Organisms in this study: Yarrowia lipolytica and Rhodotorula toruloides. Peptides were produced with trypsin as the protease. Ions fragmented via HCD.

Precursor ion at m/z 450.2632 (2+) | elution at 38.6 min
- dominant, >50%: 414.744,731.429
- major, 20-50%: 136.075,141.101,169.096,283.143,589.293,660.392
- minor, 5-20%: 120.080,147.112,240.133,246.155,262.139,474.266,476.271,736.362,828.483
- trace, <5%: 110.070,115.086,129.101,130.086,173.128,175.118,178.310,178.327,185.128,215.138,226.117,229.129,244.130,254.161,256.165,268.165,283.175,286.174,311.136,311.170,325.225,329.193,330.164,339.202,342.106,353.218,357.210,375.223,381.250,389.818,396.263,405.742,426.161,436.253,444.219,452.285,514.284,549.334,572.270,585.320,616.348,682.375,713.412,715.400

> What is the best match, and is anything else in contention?
APAALTLDK (very high)

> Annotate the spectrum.
y1 = 147.112 | y2 = 262.139 | y3 = 375.223 | y4 = 476.271 | y6 = 660.392 | y7 = 731.429 | y8 = 828.483 | y8^2 = 414.744 | b2 = 169.096 | b3 = 240.133 | b4 = 311.170 | y1-H2O = 129.101 | y1-NH3 = 130.086 | y2-H2O = 244.130 | y3-H2O = 357.210 | y5-H2O^2 = 286.174 | y7-H2O = 713.412 | y8-H2O^2 = 405.742 | a2 = 141.101 | a4 = 283.175 | internal-AL = 185.128 | internal-LT = 215.138 | internal-AAL = 256.165 | internal-TLD = 330.164 | internal-PAAL = 353.218

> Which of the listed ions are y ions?
y1, y2, y3, y4, y6, y7 and y8.

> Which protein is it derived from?
Lincomycin-condensing protein lmbA (FGENESH: predicted gene_12.279, A0A0K3CMQ4, Rhodotorula toruloides), residues 104 to 112.